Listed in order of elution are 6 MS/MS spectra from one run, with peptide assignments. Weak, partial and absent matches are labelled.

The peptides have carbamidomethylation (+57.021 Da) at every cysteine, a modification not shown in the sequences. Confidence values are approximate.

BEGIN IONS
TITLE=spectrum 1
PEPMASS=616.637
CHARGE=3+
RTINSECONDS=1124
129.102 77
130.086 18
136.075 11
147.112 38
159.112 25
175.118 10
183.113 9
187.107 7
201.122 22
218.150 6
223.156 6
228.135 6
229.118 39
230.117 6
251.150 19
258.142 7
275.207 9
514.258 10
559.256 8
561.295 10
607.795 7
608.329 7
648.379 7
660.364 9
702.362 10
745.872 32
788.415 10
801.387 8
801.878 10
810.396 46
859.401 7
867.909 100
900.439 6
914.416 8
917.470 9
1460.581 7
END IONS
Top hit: IDESETNIRQEEEKK (confidence 90%)
Protein: Uncharacterized protein (100680487, A0A7M7IVX0)
Assignments: {"129.102": "y1-H2O+", "130.086": "y1-NH3+", "147.112": "y1+", "201.122": "a2+", "228.135": "NI internal", "229.118": "b2+", "258.142": "y4-H2O++", "275.207": "y2+", "702.362": "y11++", "745.872": "y12++", "801.387": "y13-H2O++", "801.878": "y13-NH3++", "810.396": "y13++", "859.401": "y14-NH3++", "867.909": "y14++"}

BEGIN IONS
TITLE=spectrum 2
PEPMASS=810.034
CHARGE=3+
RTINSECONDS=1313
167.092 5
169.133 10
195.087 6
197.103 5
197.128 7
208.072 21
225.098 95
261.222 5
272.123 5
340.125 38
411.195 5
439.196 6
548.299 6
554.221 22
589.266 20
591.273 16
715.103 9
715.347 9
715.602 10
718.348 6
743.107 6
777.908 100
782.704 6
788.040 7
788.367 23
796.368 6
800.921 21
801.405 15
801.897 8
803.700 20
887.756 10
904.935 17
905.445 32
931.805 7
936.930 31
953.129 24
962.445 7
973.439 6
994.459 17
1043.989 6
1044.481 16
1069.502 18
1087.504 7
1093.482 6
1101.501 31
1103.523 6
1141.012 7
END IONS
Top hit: no confident match

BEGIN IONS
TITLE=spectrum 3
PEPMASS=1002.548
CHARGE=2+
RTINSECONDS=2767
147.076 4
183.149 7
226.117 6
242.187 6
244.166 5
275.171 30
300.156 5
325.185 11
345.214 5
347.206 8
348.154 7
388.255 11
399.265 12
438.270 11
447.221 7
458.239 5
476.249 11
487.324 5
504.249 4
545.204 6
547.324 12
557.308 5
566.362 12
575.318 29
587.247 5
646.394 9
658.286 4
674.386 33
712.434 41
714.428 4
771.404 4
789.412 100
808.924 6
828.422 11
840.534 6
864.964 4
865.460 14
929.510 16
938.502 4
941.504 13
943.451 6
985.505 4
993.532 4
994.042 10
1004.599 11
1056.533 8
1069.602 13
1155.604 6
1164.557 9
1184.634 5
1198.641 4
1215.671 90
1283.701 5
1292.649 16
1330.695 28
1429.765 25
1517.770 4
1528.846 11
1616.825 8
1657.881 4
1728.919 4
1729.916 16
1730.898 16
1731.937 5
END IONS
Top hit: unassigned

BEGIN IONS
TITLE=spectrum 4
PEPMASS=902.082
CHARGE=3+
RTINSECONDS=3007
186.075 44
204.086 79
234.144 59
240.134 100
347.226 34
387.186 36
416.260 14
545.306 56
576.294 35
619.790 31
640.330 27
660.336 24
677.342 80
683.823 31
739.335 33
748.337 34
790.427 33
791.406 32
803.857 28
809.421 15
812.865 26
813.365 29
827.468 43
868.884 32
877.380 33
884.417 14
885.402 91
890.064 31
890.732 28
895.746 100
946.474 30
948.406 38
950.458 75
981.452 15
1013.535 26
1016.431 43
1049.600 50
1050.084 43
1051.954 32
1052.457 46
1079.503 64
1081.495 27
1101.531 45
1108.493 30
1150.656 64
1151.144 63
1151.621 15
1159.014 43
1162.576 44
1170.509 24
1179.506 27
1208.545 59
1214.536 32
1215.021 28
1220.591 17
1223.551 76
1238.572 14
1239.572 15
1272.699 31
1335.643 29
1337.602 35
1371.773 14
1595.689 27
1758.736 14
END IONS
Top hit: not identified

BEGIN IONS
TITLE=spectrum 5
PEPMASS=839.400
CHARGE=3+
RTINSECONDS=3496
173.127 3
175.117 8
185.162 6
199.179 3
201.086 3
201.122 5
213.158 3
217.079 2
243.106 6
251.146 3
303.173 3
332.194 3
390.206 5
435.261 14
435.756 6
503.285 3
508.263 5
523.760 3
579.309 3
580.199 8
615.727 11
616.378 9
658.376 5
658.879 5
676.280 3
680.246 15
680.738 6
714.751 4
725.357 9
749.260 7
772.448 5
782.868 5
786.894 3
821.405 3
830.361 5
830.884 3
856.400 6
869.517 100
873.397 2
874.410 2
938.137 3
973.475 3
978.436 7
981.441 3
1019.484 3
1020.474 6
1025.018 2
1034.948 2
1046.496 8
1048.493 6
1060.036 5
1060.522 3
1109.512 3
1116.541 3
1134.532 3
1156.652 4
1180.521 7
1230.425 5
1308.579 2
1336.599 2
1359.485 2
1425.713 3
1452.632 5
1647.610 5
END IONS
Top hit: unassigned

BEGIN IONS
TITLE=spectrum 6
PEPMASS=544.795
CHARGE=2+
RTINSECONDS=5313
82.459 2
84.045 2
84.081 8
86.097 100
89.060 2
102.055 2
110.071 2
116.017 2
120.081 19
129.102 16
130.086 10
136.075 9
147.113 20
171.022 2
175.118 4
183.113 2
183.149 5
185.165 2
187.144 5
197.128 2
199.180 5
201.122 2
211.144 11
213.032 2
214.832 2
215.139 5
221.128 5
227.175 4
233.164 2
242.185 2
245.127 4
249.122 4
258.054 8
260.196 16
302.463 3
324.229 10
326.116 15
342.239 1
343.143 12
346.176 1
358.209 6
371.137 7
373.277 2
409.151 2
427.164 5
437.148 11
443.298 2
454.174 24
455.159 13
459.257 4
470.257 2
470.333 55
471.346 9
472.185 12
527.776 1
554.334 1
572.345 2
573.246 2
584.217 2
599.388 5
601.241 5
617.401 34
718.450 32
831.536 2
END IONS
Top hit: unassigned

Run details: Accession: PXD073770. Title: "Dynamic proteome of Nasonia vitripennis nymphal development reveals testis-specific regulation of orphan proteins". The sample was obtained from Nasonia vitripennis. The protein sample was treated with trypsin for digestion. Acquisition instrument: Q Exactive HF.